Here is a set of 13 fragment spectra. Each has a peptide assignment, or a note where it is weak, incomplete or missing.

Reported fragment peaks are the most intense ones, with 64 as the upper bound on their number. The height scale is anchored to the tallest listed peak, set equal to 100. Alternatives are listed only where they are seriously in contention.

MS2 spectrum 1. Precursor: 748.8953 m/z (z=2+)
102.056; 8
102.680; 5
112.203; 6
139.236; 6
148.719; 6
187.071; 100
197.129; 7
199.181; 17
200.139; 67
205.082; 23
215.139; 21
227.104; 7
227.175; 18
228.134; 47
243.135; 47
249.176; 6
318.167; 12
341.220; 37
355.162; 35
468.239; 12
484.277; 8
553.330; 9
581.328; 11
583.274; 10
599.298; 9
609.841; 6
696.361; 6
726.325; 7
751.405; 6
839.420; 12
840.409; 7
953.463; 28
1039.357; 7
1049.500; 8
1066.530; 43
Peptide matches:
  NLLE[+14.0157]DPEQLLLEG | 85%
Peak assignments: Imm-E 102.056, y2-H2O 187.071, int(LL-CO) 199.181, a2 200.139, y2 205.082, int(LE-CO) 215.139, int(PE) 227.104, int(LL) 227.175, b2 228.134, int(LE) 243.135, y3 318.167, b3 341.220, int(PEQ) 355.162, b4 484.277, int(PEQLL) 581.328, b5 599.298, b6 696.361, b8 953.463, b9-NH3 1049.500, b9 1066.530

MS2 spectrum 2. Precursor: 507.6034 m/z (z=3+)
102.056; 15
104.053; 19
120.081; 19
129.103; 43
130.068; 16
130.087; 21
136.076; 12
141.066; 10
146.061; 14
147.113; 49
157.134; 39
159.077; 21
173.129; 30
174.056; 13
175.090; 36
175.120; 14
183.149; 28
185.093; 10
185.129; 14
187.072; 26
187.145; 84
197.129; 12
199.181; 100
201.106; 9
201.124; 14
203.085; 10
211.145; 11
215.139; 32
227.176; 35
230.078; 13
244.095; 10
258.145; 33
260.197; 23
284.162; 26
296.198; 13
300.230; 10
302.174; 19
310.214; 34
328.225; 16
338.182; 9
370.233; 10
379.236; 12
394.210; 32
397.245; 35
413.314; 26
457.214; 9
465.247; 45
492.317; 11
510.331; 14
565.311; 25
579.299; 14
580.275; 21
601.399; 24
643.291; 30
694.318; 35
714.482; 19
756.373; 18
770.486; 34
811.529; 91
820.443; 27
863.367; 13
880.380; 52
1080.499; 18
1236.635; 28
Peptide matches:
  LITLSIGENDAGW[+3.9949]K | 90%
Peak assignments: Imm-E 102.056, y1-H2O 129.103, y1-NH3 130.087, y1 147.113, a2 199.181, b2 227.176, int(DAG) 244.095, int(SIG) 258.145, int(TLS-H2O) 284.162, a3 300.230, int(TLS) 302.174, b3-H2O 310.214, b3 328.225, y3 394.210, y4 465.247, b5-H2O 510.331, y5 580.275, y6 694.318, y8 880.380, y10 1080.499

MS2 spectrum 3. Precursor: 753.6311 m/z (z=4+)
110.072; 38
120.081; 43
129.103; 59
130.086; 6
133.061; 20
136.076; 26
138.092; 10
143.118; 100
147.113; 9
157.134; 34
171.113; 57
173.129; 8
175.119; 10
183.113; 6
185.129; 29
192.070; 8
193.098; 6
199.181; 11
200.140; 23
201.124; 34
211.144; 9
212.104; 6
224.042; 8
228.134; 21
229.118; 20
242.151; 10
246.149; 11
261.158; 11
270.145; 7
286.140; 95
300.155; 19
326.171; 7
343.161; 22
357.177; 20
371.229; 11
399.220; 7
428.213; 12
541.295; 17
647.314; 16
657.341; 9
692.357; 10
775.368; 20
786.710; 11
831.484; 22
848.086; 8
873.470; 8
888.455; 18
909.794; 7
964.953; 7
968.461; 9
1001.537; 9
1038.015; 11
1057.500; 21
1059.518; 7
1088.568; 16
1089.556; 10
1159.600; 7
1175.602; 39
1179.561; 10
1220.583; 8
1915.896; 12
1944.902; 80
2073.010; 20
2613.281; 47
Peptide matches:
  GLDIAALGDIKPSDFDAHSSLIQNE[+14.0157]TNR | 85%
Peak assignments: Imm-H 110.072, Imm-F 120.081, a2 143.118, int(IA-CO) 157.134, b2 171.113, int(SL-CO) 173.129, y1 175.119, int(SL-H2O) 183.113, int(IA) 185.129, int(SL) 201.124, int(LD) 229.118, int(IQ) 242.151, b3 286.140, int(DIA) 300.155, int(ALGD) 357.177, a4 371.229, b4 399.220, int(KPSD) 428.213, b6 541.295, y5 647.314, y12++ 692.357, y6 775.368, y21+++ 786.710, y23+++ 848.086, y7 888.455, y8 1001.537, y9 1088.568, y10 1175.602, y21++ 1179.561, y17 1944.902, y18 2073.010, y24 2613.281

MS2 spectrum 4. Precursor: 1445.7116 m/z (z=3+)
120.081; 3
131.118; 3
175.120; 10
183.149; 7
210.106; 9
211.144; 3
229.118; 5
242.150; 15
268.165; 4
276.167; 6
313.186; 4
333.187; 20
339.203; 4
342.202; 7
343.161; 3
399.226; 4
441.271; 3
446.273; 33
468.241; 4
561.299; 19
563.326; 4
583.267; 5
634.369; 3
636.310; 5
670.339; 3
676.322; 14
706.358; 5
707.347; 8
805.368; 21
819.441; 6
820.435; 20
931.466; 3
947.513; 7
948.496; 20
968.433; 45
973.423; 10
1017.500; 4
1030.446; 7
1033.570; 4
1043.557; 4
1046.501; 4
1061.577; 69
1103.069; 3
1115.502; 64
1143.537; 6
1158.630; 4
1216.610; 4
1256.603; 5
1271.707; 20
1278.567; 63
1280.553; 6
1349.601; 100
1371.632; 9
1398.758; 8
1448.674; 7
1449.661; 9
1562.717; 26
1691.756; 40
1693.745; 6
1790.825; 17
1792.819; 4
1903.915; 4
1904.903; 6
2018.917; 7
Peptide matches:
  LQAN[+0.9840]AHAIQLPIGAEDNFEGIIDLVENVAYFYEDDLGTR | 95%
Peak assignments: Imm-F 120.081, y1 175.120, int(LP-CO) 183.149, int(LP) 211.144, int(ID) 229.118, b2 242.150, int(PIG) 268.165, y2 276.167, b3 313.186, y3 333.187, int(QLP) 339.203, int(IID) 342.202, int(VEN) 343.161, int(GIID) 399.226, int(IDLV) 441.271, y4 446.273, y5 561.299, b6 636.310, y6 676.322, b7 707.347, y7 805.368, b8 820.435, b9-NH3 931.466, b9 948.496, y8 968.433, b19++ 1017.500, b10-H2O 1043.557, b10 1061.577, y9 1115.502, b11 1158.630, b23++ 1216.610, b12 1271.707, y10 1278.567, y11 1349.601, y12 1448.674, y13 1562.717, y14 1691.756, y15 1790.825, y16 1903.915, y16 isotope 1904.903, y17 2018.917

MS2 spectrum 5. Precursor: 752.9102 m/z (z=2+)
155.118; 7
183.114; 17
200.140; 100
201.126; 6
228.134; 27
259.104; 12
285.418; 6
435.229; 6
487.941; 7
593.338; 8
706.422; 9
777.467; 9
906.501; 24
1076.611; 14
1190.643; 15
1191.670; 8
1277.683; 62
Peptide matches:
  NISNGLEAIQYLR[+14.0157] | 85%
Peak assignments: a2 200.140, b2 228.134, int(SNG) 259.104, y4 593.338, y5 706.422, y6 777.467, y7 906.501, y9 1076.611, y10 1190.643, y11 1277.683

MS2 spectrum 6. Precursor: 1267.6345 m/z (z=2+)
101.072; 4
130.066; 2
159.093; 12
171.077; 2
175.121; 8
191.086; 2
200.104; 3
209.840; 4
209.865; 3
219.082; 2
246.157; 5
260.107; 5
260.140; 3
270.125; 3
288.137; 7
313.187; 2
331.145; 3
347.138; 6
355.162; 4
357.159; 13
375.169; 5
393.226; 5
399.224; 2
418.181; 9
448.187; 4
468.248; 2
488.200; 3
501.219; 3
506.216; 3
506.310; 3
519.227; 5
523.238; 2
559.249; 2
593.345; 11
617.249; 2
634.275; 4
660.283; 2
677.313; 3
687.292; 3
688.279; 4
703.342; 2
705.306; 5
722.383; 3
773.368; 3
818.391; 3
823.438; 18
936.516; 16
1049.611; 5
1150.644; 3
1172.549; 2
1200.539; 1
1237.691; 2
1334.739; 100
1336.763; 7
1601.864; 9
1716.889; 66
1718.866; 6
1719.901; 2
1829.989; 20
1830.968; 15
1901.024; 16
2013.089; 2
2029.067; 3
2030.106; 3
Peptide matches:
  WTSMQAIDN[-17.0265]GIPSTIITESLFAR | 70%
Peak assignments: Imm-Q 101.072, Imm-W 159.093, y1 175.121, int(SM-CO) 191.086, int(QA) 200.104, int(SM) 219.082, y2 246.157, int(MQ) 260.107, a2 260.140, b2-H2O 270.125, b2 288.137, int(QAI) 313.187, int(MQA) 331.145, int(SMQ) 347.138, b3-H2O 357.159, b3 375.169, y3 393.226, int(IPST) 399.224, int(SMQA) 418.181, int(TSMQ) 448.187, b4-H2O 488.200, b4 506.216, y4 506.310, y5 593.345, b5-NH3 617.249, b5 634.275, a6 677.313, b6-H2O 687.292, b6-NH3 688.279, b6 705.306, y6 722.383, b7 818.391, y7 823.438, y8 936.516, y9 1049.611, y10 1150.644, a11 1172.549, b11 1200.539, y11 1237.691, y12 1334.739, y15 1601.864, y16 1716.889, y17 1829.989, y18 1901.024, y19 2029.067

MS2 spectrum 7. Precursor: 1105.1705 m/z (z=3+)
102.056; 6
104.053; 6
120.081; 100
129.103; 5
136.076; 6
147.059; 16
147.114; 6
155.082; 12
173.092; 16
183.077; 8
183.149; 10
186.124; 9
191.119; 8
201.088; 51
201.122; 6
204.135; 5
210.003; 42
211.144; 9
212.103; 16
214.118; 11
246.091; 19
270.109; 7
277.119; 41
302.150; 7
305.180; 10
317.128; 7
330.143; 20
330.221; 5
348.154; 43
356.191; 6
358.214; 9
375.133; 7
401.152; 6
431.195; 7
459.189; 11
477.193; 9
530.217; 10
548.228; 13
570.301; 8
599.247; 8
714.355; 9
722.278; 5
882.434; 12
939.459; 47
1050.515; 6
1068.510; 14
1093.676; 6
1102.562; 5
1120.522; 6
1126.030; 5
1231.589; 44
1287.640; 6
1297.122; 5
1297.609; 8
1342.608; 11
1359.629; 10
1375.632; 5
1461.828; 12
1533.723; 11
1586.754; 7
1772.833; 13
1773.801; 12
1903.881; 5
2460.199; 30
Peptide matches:
  EAFEAC[+71.0371]MPIFSLMGENIQYQ[+0.9840]GPAGSGQHTK | 90%
Peak assignments: a1 102.056, Imm-M 104.053, Imm-F 120.081, y1-H2O 129.103, Imm-Y 136.076, y1 147.114, int(GP) 155.082, a2 173.092, b2-H2O 183.077, int(PI-CO) 183.149, b2 201.088, int(SL) 201.122, int(PI) 211.144, int(AC[+71.0371]) 246.091, int(FE) 277.119, b3-H2O 330.143, b3 348.154, int(NIQ) 356.191, int(PIF) 358.214, int(EAC[+71.0371]) 375.133, int(LMGE) 431.195, b4-H2O 459.189, b4 477.193, b5-H2O 530.217, b5 548.228, y5 570.301, y7 714.355, b6 722.278, y9 882.434, y10 939.459, y11-H2O 1050.515, y11 1068.510, y21++ 1126.030, y12 1231.589, y13-NH3 1342.608, y13 1359.629, y15 1586.754, y17 1772.833, y18 1903.881

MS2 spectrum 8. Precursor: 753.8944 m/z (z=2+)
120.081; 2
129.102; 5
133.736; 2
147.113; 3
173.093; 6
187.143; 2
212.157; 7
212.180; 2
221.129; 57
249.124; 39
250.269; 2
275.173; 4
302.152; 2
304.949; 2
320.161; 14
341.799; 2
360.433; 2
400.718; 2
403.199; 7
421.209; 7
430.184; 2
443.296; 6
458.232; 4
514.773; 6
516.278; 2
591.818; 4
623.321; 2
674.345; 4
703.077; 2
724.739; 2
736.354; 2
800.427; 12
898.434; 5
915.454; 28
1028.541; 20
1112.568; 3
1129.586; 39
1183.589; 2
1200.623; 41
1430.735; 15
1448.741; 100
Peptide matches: unassigned

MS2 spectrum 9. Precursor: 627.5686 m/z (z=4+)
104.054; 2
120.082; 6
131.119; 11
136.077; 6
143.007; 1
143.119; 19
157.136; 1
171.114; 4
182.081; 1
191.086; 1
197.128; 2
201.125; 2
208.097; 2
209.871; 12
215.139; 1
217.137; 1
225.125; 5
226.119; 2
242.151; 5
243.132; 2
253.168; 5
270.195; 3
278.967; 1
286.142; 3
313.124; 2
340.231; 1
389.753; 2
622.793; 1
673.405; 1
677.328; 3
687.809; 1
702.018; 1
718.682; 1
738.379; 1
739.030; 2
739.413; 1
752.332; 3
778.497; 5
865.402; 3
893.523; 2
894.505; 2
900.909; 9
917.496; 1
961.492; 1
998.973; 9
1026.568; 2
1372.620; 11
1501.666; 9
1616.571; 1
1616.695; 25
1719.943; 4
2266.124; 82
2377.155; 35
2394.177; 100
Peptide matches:
  IQLRPVAIDEERFENRPMMY | 99%
Peak assignments: Imm-M 104.054, Imm-F 120.082, Imm-Y 136.077, int(VA-CO) 143.119, int(VA) 171.114, y1 182.081, int(PV) 197.128, b2-NH3 225.125, b2 242.151, int(LR) 270.195, y2 313.124, b7++ 389.753, b7 778.497, y14++ 900.909, y16++ 998.973, y10 1372.620, y11 1501.666, y12 1616.695, y18 2266.124, y19-NH3 2377.155, y19 2394.177

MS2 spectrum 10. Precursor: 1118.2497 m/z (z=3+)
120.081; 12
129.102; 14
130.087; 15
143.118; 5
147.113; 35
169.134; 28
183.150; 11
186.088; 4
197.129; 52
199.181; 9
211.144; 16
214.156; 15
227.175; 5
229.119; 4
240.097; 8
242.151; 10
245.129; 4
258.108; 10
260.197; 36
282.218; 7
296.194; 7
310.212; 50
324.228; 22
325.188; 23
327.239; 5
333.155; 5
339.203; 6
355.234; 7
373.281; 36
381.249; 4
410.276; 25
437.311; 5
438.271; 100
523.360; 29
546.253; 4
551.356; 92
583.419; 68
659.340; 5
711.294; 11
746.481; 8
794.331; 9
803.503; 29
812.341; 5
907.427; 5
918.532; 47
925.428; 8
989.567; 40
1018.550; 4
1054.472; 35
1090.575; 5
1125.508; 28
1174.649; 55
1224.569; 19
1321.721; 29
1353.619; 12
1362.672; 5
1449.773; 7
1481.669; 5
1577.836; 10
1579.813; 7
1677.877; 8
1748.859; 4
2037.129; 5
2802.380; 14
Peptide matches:
  AGIPVIPGSDGPAETLEAVEQFGQAN[+0.9840]GYPIIIK | 99%
Peak assignments: Imm-F 120.081, y1-H2O 129.102, y1-NH3 130.087, y1 147.113, int(PV-CO) 169.134, int(IP-CO) 183.150, int(GQ) 186.088, int(PV) 197.129, int(II-CO) 199.181, int(IP) 211.144, a3 214.156, int(II) 227.175, int(VE) 229.119, int(EQ-H2O) 240.097, b3 242.151, int(EQ) 258.108, y2 260.197, int(IPV) 310.212, int(PII) 324.228, int(QFG) 333.155, b4 339.203, y3 373.281, a5 410.276, int(PIII) 437.311, b5 438.271, a6 523.360, b6 551.356, y5 583.419, y6 746.481, y7 803.503, y8 918.532, y9 989.567, y11 1174.649, y12 1321.721, y13 1449.773, y15 1677.877, y27 2802.380

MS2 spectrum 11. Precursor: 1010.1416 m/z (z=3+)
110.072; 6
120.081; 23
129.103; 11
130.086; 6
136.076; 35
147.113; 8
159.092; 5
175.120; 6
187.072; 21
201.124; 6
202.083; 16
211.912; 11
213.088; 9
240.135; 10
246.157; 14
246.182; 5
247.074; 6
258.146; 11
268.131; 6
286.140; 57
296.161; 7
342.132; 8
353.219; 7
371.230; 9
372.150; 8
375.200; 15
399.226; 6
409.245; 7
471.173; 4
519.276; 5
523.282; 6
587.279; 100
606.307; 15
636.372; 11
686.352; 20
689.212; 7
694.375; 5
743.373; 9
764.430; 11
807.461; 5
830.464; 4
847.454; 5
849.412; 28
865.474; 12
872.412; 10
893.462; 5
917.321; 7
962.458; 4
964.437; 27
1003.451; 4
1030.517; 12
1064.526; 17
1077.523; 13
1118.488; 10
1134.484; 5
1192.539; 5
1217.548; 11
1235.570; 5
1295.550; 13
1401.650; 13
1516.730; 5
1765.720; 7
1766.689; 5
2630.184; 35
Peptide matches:
  EGVIPPTINIQTPDEECDLDYVPDEAR | 90%
Peak assignments: Imm-Y 136.076, y1 175.120, b2 187.072, int(PD) 213.088, y2 246.157, a3 258.146, b3-H2O 268.131, b3 286.140, int(PPT) 296.161, int(PDE) 342.132, a4 371.230, y3 375.200, b4 399.226, int(IPPT) 409.245, int(PDEE) 471.173, y5 587.279, int(PPTINI) 636.372, y6 686.352, int(PDEECD) 689.212, b7 694.375, b8 807.461, y7 849.412, y8 964.437, y9 1077.523, y10 1192.539, y11 1295.550, y15 1765.720, y23 2630.184

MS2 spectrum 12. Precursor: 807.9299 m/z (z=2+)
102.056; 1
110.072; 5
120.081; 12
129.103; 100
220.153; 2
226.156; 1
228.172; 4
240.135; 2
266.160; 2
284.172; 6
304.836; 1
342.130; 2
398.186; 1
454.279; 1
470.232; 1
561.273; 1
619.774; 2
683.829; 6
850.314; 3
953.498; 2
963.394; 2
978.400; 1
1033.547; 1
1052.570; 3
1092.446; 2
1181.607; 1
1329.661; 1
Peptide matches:
  KTAMEVEADIAGIHK via the M+2 peak | 90%
Peak assignments: Imm-E 102.056, Imm-H 110.072, y1-H2O 129.103, y2-H2O 266.160, y2 284.172, y4 454.279, b5 561.273, y13-NH3++ 683.829, y9 953.498, y10 1052.570, y11 1181.607, b13 1329.661

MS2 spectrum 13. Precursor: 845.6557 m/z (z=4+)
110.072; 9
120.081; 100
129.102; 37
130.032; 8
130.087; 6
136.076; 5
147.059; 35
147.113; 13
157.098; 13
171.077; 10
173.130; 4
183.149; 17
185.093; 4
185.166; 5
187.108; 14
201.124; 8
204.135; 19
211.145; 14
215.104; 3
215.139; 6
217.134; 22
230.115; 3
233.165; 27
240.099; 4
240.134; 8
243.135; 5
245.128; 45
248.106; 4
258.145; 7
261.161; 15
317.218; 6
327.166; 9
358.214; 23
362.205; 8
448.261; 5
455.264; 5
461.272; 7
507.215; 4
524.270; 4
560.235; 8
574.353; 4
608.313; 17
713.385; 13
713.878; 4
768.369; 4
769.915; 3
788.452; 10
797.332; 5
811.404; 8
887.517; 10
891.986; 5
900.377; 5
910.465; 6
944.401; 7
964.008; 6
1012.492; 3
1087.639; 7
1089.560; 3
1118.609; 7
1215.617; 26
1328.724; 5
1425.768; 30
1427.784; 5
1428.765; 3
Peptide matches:
  GVTSPETTFSTC[+71.0371]FGSPFLPLPAHVYAEMLGK, carrying an aluminium ion in place of three protons (+23.958 Da) at an undetermined site | 40%
Peak assignments: Imm-H 110.072, Imm-F 120.081, a2 129.102, y1-NH3 130.087, Imm-Y 136.076, y1 147.113, b2 157.098, int(VT-CO) 173.130, int(LP-CO) 183.149, int(SP) 185.093, y2-NH3 187.108, int(VT) 201.124, y2 204.135, int(LP) 211.145, int(PF-CO) 217.134, int(FL-CO) 233.165, b3-H2O 240.134, int(PF) 245.128, b3 258.145, int(FL) 261.161, y3 317.218, b4-H2O 327.166, int(PFL) 358.214, y4 448.261, int(PFLP) 455.264, y9++ 524.270, y11++ 608.313, y13++ 713.385, y14++ 769.915, b8 797.332, y7 811.404, y16++ 891.986, y8 910.465, b9 944.401, y18++ 964.008, y27+++ 1012.492, y11 1215.617, y12 1328.724, y13 1425.768

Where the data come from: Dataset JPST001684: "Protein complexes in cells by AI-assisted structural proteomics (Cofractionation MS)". The biological material was derived from Bacillus subtilis subsp. subtilis str. 168. Protein cleavage by trypsin. MS instrument: Q Exactive.